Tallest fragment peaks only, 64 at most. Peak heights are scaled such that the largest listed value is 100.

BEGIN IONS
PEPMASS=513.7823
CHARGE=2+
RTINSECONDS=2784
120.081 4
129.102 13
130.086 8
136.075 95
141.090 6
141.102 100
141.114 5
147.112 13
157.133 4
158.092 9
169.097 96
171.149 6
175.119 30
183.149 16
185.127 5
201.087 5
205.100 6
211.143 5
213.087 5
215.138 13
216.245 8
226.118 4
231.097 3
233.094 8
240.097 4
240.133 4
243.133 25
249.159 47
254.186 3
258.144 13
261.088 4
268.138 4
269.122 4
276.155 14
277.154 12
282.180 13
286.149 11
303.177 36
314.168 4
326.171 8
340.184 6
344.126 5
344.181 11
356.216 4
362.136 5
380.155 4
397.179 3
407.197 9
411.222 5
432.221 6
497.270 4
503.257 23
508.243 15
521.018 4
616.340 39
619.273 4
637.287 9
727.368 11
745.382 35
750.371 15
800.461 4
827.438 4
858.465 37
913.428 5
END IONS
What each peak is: 141.102 = a_2; 157.133 = AL-CO internal; 158.092 = y_1-NH3; 169.097 = b_2; 175.119 = y_1; 185.127 = AL internal; 201.087 = AE internal; 215.138 = LE-CO internal; 243.133 = LE internal; 254.186 = a_3; 282.180 = b_3; 286.149 = y_2-NH3; 303.177 = y_2; 314.168 = ALE internal; 356.216 = LEL internal; 411.222 = b_4; 432.221 = y_3; 503.257 = y_4; 616.340 = y_5; 727.368 = y_6-H2O; 745.382 = y_6; 858.465 = y_7
Best match: [Delta:H(2)C(2)]-AALELAEQR
Chance of being right: 0.85
Not ruled out: n/a
Modified residues: an acetaldehyde adduct on the N-terminus; Calculated monoisotopic mass: 1025.5506 Da; Precursor error: -0.5 ppm; Intensity explained: 55%; Backbone bonds with an ion: 7 of 8; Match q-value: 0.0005; Protein match: Small ribosomal subunit protein uS4 (rpsD, B4F1K8); Residues: 157-165; Taxon: Proteus mirabilis; Stretches of unproven order: A1-A2

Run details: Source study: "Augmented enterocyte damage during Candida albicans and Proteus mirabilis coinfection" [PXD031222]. Species in the dataset: Candida albicans and Proteus mirabilis HI4320. The proteins had been digested by trypsin. Instrument | Q Exactive HF.